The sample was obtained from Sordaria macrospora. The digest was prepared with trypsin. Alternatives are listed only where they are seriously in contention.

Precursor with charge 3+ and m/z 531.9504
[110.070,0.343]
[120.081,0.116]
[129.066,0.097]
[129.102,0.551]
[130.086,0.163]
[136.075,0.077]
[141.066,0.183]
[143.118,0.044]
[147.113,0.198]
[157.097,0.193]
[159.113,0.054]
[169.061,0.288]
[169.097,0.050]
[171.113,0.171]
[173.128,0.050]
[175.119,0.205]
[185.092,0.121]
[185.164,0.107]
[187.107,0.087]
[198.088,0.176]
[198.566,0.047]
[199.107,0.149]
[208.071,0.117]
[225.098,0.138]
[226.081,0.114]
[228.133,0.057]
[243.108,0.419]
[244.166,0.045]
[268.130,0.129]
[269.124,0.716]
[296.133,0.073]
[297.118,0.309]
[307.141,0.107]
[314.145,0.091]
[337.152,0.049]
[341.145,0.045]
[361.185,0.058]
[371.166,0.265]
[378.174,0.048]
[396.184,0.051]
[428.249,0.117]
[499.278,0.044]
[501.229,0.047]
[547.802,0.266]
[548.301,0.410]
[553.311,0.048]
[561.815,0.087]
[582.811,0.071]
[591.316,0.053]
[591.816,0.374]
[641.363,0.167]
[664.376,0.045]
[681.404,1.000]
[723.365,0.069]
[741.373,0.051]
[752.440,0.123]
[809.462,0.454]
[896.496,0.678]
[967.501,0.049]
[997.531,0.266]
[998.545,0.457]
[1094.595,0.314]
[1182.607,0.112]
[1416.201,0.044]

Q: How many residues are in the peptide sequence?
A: 17 residues.

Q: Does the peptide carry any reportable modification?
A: No, none to report.

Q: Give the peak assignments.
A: [(147.113, "y1"), (428.249, "y4"), (681.404, "y6"), (752.440, "y7"), (809.462, "y8"), (896.496, "y9"), (499.278, "y10(2+)"), (1094.595, "y11"), (547.802, "y11(2+)"), (591.316, "y12(2+)"), (243.108, "b3"), (314.145, "b4"), (129.102, "y1-18"), (130.086, "y1-17"), (157.097, "y3-18(2+)"), (664.376, "y6-17"), (169.061, "b2-17"), (225.098, "b3-18"), (226.081, "b3-17"), (296.133, "b4-18"), (297.118, "b4-17"), (396.184, "b5-17"), (129.066, "internal GA"), (143.118, "internal AV-28"), (159.113, "internal VS-28"), (169.097, "internal AP"), (171.113, "internal AV"), (185.092, "internal SP"), (187.107, "internal VS"), (199.107, "internal PT"), (228.133, "internal GAV")]

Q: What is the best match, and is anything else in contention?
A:
1. ANGAVSPTSGAPRPPSK (99%)

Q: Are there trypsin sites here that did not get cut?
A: It has none.

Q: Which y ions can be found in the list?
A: y1, y4, y6, y7, y8, y9, y10, y11 and y12.

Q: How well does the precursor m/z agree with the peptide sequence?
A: Theoretical m/z 531.9496; mass error +1.4 ppm.